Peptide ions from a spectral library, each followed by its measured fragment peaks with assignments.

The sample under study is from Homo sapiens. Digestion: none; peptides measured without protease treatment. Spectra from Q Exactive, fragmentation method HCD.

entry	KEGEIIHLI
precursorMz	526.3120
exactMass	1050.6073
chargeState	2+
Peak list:
84.081[609] (K-NH3 immonium)
86.097[651] (L/I immonium)
97.073[27]
101.108[66] (a_1)
102.055[23] (E immonium)
110.072[687] (H immonium)
120.081[59]
129.102[663]
132.102[62] (y_1)
175.086[53]
199.180[23]
213.123[28]
217.082[40]
223.156[41] (int. IH-CO)
240.134[147] (b_2-H2O)
241.118[40] (b_2-NH3)
245.186[295] (y_2)
249.124[29]
251.150[152] (int. IH)
258.145[46] (b_2)
300.156[30] (int. GEI)
364.234[53] (y_3-H2O)
379.203[29]
381.710[30]
382.246[249] (y_3)
390.224[102]
395.708[195] (b_7-NH3++)
404.222[999] (b_7++)
413.236[21] (int. GEII)
429.197[26] (int. EGEI)
444.208[26] (b_4)
446.765[93]
452.249[50] (b_8-NH3++)
460.764[218] (b_8++)
469.769[160]
474.266[60]
495.331[48] (y_4)
517.306[34] (parent-H2O++)
517.799[155] (parent-NH3++)
529.300[25] (a_5)
540.269[24] (b_5-NH3)
542.283[23]
550.299[74]
557.294[63] (b_5)
573.334[32]
608.416[30] (y_5)
635.386[23]
642.383[53] (a_6)
652.367[24] (b_6-H2O)
653.350[75] (b_6-NH3)
663.383[97]
670.377[451] (b_6)
679.340[79]
723.484[27]
764.426[25]
775.406[50]
779.444[47] (a_7)
790.410[39] (b_7-NH3)
792.424[85]
794.476[167] (y_7)
807.435[437] (b_7)
905.508[44] (y_8-H2O)
923.521[171] (y_8)
938.528[22]
Posterior probability: 99%

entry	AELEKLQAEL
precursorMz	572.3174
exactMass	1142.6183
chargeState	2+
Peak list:
84.045[112] (E-H2O immonium)
84.081[147] (K-NH3 immonium)
86.097[999] (L/I immonium)
87.045[95]
101.071[47] (Q immonium)
102.055[297] (E immonium)
104.071[112]
110.072[107]
113.060[76]
118.087[77]
120.081[278]
122.081[108]
129.102[290]
131.070[99]
132.102[345] (y_1)
136.076[145]
147.102[256]
149.081[56]
155.081[79]
159.077[47]
166.086[88]
173.092[327] (a_2)
185.165[67]
187.071[44]
189.087[153]
197.129[66]
201.087[451] (b_2)
201.124[51]
203.103[44]
213.159[62]
215.139[317]
216.123[356]
217.082[232]
219.132[46]
223.107[56]
229.118[93]
231.097[49]
243.134[632] (y_2-H2O)
267.109[70]
290.196[401]
314.170[47] (b_3)
340.099[146]
342.202[145] (y_6-H2O++)
357.204[73]
569.344[60]
570.326[53]
576.298[137]
682.436[72]
683.414[77] (y_6-H2O)
684.401[56] (b_6)
689.383[166]
701.422[49] (y_6)
779.430[45]
802.469[138]
812.451[112] (b_7)
830.461[65] (y_7)
877.600[70]
883.494[65] (b_8)
898.500[81]
901.537[161]
943.549[87] (y_8)
944.564[61]
1012.548[45]
1027.549[45]
Posterior probability: 99%

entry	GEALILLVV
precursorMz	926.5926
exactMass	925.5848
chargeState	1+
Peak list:
69.034[31]
71.050[47]
73.065[758]
75.045[385]
86.097[84] (L/I immonium)
87.045[56]
93.055[28]
101.060[51]
113.060[187]
119.071[32]
129.055[76]
129.091[104]
131.070[436]
147.102[999]
149.081[265]
185.116[76]
187.072[24] (b_2)
187.096[64]
203.128[182]
205.107[79]
217.154[36] (y_2)
221.138[86]
223.117[50]
227.175[82]
258.108[146] (b_3)
277.164[25]
298.212[92] (int. ALI)
300.155[39]
326.171[33]
326.243[38] (int. LLV)
340.259[75] (int. LIL)
343.197[58] (a_4)
371.192[285] (b_4)
411.297[115] (int. ALIL)
413.240[37]
439.256[113]
439.328[43] (int. ILLV)
453.343[29] (int. LILL)
456.282[138] (a_5)
466.266[53] (b_5-H2O)
468.317[27]
470.260[45]
484.276[423] (b_5)
510.366[41]
524.383[62]
538.324[49]
552.339[127]
569.366[169] (a_6)
579.350[64] (b_6-H2O)
581.404[29]
583.344[153]
597.361[573] (b_6)
623.450[27]
651.407[72]
665.425[53]
668.433[63]
678.418[24]
682.450[83] (a_7)
692.434[38] (b_7-H2O)
696.429[246]
710.444[215] (b_7)
764.488[23]
791.495[26] (b_8-H2O)
809.512[71] (b_8)
Posterior probability: 90%
Close rivals: GAELLVLLV [10%]

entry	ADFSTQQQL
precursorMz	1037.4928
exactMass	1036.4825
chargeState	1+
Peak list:
84.081[506]
86.097[514] (L/I immonium)
101.071[236] (Q immonium)
120.081[475] (F immonium)
129.102[903]
147.102[457]
201.089[232]
217.081[251]
228.170[340]
230.114[295]
240.098[715]
243.135[196]
257.124[681]
260.160[286] (y_2)
314.173[278]
330.166[999]
334.140[341] (b_3)
358.171[325] (int. TQQ)
368.157[511]
370.208[790] (y_3-H2O)
371.191[641]
388.221[532] (y_3)
421.172[297] (b_4)
429.236[408]
446.212[313]
481.243[213]
482.230[172]
486.206[230]
498.269[538] (y_4-H2O)
499.250[357] (y_4-NH3)
504.209[630] (b_5-H2O)
516.280[327] (y_4)
522.221[286] (b_5)
539.248[227]
539.325[355]
553.335[223]
592.273[266]
600.303[183] (y_5-NH3)
604.829[466]
605.336[203]
608.343[380]
614.254[386]
628.292[180]
632.266[444] (b_6-H2O)
646.296[342]
650.278[585] (b_6)
685.390[572]
742.317[228]
760.319[303] (b_7-H2O)
772.424[326]
778.333[788] (b_7)
832.451[177]
833.450[372]
834.455[529]
853.490[245]
871.495[344]
905.489[391]
906.383[436] (b_8)
972.521[174]
995.524[292]
1018.531[328]
1019.523[410]
1020.508[188]
1033.585[194]
Posterior probability: 99%

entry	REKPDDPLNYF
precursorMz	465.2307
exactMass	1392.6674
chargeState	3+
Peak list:
103.055[34]
107.050[28]
115.087[39]
116.071[164]
119.049[59]
120.081[896] (F immonium)
132.102[111]
136.076[999] (Y immonium)
149.060[25]
166.086[638] (y_1)
183.149[166] (int. PL-CO)
189.087[37]
203.066[37]
211.144[80] (int. PL)
213.087[47] (int. PD)
215.139[52]
217.082[59]
219.134[72]
233.092[44]
243.133[35]
250.119[40]
286.151[38] (b_2)
308.503[38]
325.187[79] (int. PLN)
328.113[51] (int. PDD)
329.150[112] (y_2)
330.159[27]
362.173[52] (b_6-H2O++)
371.180[118] (b_6++)
398.203[39]
405.211[36]
410.692[34]
414.242[28] (b_3)
419.706[277] (b_7++)
462.251[94]
467.244[42] (b_8-H2O++)
468.212[63]
476.249[245] (b_8++)
502.337[37]
511.288[47]
524.757[165] (b_9-NH3++)
533.270[231] (b_9++)
592.292[46]
600.263[26]
601.401[34]
606.287[68] (b_10-NH3++)
614.800[48] (b_10++)
626.323[57] (b_5)
628.422[26]
688.421[37]
713.344[29]
714.490[32]
723.341[161] (b_6-H2O)
741.352[160] (b_6)
751.337[29] (y_6-NH3)
838.373[44]
855.398[64]
886.412[25]
904.414[46]
951.464[28]
979.442[25]
1001.435[41]
1018.461[39]
1065.535[39] (b_9)
Posterior probability: 99%

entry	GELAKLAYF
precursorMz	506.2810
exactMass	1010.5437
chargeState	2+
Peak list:
70.066[83]
72.082[145]
73.066[97]
75.045[32]
84.045[35] (E-H2O immonium)
84.081[111] (K-NH3 immonium)
86.097[999] (L/I immonium)
89.060[31]
102.055[46] (E immonium)
104.071[51]
110.072[70]
111.081[71]
113.060[47]
118.087[63]
120.081[326] (F immonium)
122.081[113]
123.117[32]
129.102[108]
131.070[39]
132.102[303]
136.076[150] (Y immonium)
141.066[103]
147.102[105]
149.081[27]
153.091[154]
159.077[158] (a_2)
166.086[279] (y_1)
173.092[27]
173.129[58]
175.071[32]
187.071[184] (b_2)
201.087[31]
201.124[70]
203.066[63]
208.154[60]
215.139[32]
219.134[288]
229.118[71]
253.093[73]
270.145[39]
298.139[31]
300.156[42] (b_3)
316.150[60]
329.149[56] (y_2)
334.154[28]
352.161[102]
423.230[26]
451.230[208]
476.287[33] (int. KLAY)
497.347[38]
536.320[32]
547.326[34]
564.314[275]
641.370[40] (y_5)
660.407[54]
677.398[79]
683.407[68] (b_7)
712.401[79] (y_6)
781.459[71]
792.424[104]
793.414[35]
825.484[52] (y_7)
846.476[33] (b_8)
879.461[28]
Posterior probability: 99%